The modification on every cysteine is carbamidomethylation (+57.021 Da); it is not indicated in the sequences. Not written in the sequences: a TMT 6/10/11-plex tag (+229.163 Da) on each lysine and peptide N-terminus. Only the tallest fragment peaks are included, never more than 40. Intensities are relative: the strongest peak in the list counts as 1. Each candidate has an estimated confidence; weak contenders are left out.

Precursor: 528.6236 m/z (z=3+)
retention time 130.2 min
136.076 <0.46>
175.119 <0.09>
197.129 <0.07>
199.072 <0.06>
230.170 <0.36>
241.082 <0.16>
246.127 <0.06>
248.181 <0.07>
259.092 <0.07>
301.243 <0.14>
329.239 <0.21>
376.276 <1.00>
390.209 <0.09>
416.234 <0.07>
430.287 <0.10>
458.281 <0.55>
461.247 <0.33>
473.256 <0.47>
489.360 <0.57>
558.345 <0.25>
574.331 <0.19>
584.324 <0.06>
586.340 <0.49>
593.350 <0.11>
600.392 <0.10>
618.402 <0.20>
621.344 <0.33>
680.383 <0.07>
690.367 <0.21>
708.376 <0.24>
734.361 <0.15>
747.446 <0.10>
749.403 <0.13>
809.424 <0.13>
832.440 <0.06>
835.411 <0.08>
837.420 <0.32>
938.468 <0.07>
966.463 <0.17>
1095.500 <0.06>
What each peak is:
ion	m/z
y1 +K	376.28
y2 +L	489.36
y3 +E	618.40
y4 +E	747.45
b1 +V	329.24
b2 +E	458.28
b3 +Y	621.34
b4 +S	708.38
b5 +E	837.42
b6 +E	966.46
b7 +E	1095.50
y3-18	600.39
y6-18^2	473.26
b4-18	690.37
a1	301.24
a2	430.29
a3	593.35
a4	680.38
a5	809.42
a6	938.47
EE-18 internal	241.08
EE internal	259.09
Imm-Y	136.08
tag ion	230.17
Suggested sequence: VEYSEEELK
Confidence: confident
Chemical formula: C65[13C]8H116N12[15N]2O24
Theoretical neutral mass: 1582.8496 Da
Backbone bonds with an ion: 8 of 8
Protein: X-ray repair cross-complementing protein 6 (XRCC6, P12956)
Observed mass: 1582.849 Da

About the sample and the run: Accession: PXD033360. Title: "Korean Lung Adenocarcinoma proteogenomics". This one is from Homo sapiens. Conditions of this sample: material: lung tissue; clinical group: never-smoker lung adenocarcinoma without EGFR or ALK alteration; extract: tryptic peptides, high-pH reversed-phase fraction, global proteome; fraction: 14. Enzymatic digestion was performed using trypsin. Acquired on Q Exactive with HCD.